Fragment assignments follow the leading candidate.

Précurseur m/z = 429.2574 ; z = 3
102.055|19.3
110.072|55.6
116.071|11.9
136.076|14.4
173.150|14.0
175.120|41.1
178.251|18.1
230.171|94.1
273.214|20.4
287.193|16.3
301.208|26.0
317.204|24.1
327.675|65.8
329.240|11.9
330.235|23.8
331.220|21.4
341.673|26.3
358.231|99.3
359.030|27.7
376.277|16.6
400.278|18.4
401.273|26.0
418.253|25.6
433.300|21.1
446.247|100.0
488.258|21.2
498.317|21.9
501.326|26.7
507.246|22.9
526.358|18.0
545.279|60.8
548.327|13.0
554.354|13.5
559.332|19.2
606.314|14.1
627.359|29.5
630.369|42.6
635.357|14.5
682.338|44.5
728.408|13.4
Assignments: 358.231 b2 | 230.171 intact tag | 330.235 a2 | 433.300 y2 | 526.358 a4 | 376.277 y1 | 287.193 b1 | 635.357 y4 | 554.354 b4 | 548.327 y3
Assignment: (+229.16)-GAPVPSDGK(+229.16), 99%
Modifications: a TMT 6/10/11-plex tag on the N-terminus and a TMT 6/10/11-plex tag on K9 | Theoretical neutral mass: 1284.7443 Da | Mass error: +4.7 ppm | Backbone bonds with an ion: 7 of 8 | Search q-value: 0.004 | Protein: Uncharacterized protein (Dhaf_3035, B8FZZ7) | Neutral mass: 1284.750 Da | Order not fixed by the main ion series: P3-V4

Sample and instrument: Organism: Desulfitobacterium hafniense DCB-2. Sample details: strain: DCB-2; material: cells; extract: OFF-Gel peptide fraction; fraction: 03. The enzyme used for digestion was trypsin. Spectra from Orbitrap Fusion Lumos, fragmentation method HCD.